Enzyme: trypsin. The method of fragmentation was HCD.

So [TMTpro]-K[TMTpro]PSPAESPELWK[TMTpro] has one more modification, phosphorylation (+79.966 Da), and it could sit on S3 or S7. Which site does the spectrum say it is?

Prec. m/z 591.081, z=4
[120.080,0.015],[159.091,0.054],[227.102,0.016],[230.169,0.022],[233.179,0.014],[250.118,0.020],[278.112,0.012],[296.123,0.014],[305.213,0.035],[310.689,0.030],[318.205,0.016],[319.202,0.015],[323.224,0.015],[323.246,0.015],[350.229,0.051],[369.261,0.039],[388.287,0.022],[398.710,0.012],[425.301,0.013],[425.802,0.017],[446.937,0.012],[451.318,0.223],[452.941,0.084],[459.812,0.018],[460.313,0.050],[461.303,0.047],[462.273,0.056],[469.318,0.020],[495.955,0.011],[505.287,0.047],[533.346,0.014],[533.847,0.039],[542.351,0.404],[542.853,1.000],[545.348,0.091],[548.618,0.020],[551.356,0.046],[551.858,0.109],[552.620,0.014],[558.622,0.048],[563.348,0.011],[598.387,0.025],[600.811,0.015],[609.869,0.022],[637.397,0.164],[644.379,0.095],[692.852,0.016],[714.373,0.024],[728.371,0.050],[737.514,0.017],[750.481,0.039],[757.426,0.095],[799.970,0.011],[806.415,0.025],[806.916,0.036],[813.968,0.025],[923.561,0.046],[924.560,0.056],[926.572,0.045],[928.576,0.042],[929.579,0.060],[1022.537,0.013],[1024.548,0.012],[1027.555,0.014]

So it is S7: [TMTpro]-K[TMTpro]PSPAES[Phospho]PELWK[TMTpro]. Putting the modification on S7 matches b(3)++ at 461.303, b(5)++ at 545.348 and b(6)++ at 609.869; putting it on S3 does not.

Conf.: confident
Marked peaks: 451.318: y(1)+; 637.397: y(2)+; 319.202: y(2)++; 750.481: y(3)+; 737.514: b(1)+; 369.261: b(1)++; 461.303: b(3)++; 545.348: b(5)++; 609.869: b(6)++; 806.415: b(9)++; 310.689: y(2)-NH3++; 644.379: b(7)-H3PO4++; 757.426: b(9)-H3PO4++; 813.968: b(10)-H3PO4++; 159.091: imm W; 305.213: tag ion; 806.916: b(9)++ isotope